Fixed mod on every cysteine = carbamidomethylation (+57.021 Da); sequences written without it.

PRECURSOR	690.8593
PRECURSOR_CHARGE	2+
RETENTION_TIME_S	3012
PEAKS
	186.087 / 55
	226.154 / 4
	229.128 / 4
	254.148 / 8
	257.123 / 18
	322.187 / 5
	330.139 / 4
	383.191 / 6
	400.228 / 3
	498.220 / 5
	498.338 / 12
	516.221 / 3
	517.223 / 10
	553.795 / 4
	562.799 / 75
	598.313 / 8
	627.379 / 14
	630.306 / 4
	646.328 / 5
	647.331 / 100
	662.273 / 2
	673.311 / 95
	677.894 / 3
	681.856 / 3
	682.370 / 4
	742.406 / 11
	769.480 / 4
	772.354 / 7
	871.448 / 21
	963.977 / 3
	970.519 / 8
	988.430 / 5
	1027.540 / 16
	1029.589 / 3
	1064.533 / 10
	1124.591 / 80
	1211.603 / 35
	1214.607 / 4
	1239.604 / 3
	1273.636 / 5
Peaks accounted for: 186.09 is b_2, 229.13 is a_3, 254.15 is int. PGV, 257.12 is b_3, 383.19 is int. PGVE, 498.22 is int. PGVED, 498.34 is y_4, 553.80 is y_10-H2O^2+, 562.80 is y_10^2+, 598.31 is y_11^2+, 627.38 is y_5, 681.86 is precursor-H2O^2+, 742.41 is y_6, 871.45 is y_7, 970.52 is y_8, 1027.54 is y_9, 1124.59 is y_10
Match: [Carbamyl]-AAAPGVEDEPLLR
Conf.: 99%
Modifications: carbamylation on the N-terminus; Elemental formula: C59H97N17O21; Mass error: -0.3 ppm; Explained intensity: 52%; Source protein: Ribonucleoside-diphosphate reductase subunit M2 (RRM2, P31350); Position in protein: 62-74; Organism: Homo sapiens; Measured neutral mass: 1379.704 Da; Order taken from the database: A1-A2, P10-R13

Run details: The specimen is from Homo sapiens. Conditions of this sample: strain: BT-474; material: cultured breast cancer cells; extract: full proteome, hydrophilic strong anion exchange fractionation; fraction: 12. enzyme=trypsin. Fragmentation = HCD.